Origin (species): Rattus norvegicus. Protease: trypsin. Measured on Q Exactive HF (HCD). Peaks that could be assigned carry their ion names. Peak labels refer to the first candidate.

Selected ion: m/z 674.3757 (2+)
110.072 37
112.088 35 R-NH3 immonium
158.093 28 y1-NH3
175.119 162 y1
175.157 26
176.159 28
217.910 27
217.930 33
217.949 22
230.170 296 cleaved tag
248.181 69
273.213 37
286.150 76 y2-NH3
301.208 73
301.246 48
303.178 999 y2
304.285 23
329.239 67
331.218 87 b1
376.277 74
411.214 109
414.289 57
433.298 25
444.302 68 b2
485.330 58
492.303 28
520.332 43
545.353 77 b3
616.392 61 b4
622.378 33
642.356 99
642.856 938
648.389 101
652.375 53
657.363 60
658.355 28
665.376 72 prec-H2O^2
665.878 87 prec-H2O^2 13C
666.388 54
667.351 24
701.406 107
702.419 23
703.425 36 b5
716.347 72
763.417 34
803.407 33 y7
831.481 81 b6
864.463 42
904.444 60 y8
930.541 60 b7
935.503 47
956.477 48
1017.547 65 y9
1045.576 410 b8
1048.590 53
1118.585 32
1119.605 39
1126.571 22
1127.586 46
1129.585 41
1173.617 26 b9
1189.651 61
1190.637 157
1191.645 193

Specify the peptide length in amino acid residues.
It has 10 residues.

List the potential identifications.
(tmt)-TLTASQVDQR [99%]

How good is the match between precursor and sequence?
The deviation from the calculated m/z of 674.3751 is +0.9 ppm.

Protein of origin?
TBC1 domain family member 2A (Tbc1d2, B5DFA1), residues 748 to 757.

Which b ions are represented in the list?
b1, b2, b3, b4, b5, b6, b7, b8 and b9.

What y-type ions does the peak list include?
y1, y2, y7, y8 and y9.